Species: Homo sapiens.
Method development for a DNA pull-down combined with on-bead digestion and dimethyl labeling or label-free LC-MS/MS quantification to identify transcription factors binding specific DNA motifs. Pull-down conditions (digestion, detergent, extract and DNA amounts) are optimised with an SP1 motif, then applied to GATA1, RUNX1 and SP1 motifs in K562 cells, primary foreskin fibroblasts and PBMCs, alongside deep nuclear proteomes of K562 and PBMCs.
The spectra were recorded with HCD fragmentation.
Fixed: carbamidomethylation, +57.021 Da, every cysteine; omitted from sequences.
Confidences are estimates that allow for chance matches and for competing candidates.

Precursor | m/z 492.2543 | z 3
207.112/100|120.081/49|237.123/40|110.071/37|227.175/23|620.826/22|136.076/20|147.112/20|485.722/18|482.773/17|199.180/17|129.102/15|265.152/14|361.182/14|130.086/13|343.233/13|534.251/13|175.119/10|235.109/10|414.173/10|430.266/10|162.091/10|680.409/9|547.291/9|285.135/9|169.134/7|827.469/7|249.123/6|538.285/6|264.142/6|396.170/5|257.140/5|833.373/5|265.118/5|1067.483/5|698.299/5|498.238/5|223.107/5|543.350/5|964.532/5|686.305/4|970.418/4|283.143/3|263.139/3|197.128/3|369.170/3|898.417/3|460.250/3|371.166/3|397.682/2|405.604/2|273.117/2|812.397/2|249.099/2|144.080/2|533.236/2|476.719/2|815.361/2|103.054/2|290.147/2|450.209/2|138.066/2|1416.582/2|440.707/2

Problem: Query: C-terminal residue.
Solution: K (lysine).

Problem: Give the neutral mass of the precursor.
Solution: The m/z less the proton mass (1.00728), all multiplied by 3, is 1473.741 Da.

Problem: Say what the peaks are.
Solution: y1 (147.112); y3 (343.233); y4 (430.266); y5 (543.350); y6 (680.409); y7 (827.469); y8 (964.532); y8++ (482.773); y9++ (547.291); y10++ (620.826); b2 (235.109); y1-H2O (129.102); y1-NH3 (130.086); y9-H2O++ (538.285); a2 (207.112); internal-PV-CO (169.134); internal-PV (197.128); internal-HF-CO (257.140); internal-HF (285.135); internal-FEH (414.173); immonium H (110.071); immonium F (120.081)

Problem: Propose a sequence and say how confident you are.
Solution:
* SFFEHFHISPVK	very high

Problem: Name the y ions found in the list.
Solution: y1, y3, y4, y5, y6, y7, y8, y9 and y10.

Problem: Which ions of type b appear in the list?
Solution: b2.